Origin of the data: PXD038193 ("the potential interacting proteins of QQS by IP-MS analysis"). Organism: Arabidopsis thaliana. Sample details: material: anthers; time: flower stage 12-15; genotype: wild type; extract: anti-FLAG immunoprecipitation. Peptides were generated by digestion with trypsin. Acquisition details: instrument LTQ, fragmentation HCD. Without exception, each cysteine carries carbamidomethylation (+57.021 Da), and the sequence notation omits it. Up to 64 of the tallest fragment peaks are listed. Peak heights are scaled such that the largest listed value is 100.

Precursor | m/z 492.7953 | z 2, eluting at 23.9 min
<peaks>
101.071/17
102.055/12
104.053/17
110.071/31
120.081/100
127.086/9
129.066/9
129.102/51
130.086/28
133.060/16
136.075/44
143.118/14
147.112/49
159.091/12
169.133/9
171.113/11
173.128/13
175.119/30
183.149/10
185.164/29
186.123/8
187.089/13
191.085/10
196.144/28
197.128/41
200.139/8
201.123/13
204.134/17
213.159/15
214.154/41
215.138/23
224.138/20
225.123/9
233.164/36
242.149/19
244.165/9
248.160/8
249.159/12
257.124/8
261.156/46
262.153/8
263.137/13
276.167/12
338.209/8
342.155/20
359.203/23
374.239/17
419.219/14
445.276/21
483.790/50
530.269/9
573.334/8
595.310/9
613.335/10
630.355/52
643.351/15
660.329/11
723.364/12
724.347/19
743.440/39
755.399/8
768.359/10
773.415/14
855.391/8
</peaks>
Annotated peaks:
a1: 101.071
y1-H2O: 129.102
y1-NH3: 130.086
y1: 147.112
y2-H2O: 186.123
y2: 204.134
a2: 214.154
b2-H2O: 224.138
b2-NH3: 225.123
b2: 242.149
int. GQA: 257.124
y3: 261.156
b3-NH3: 338.209
y4: 374.239
y5: 445.276
p-H2O²⁺: 483.790
y6: 573.334
y7-NH3: 613.335
y7: 630.355
y8: 743.440
ID: QLLGQALGGK
Est. probability: 99%
Modifications: none | Elemental formula: C43H77N13O13 | Mass error: -0.3 ppm | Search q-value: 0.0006 | Measured neutral mass: 983.576 Da | Termini: one end was not made by the enzyme | Order taken from the database: Q1-L2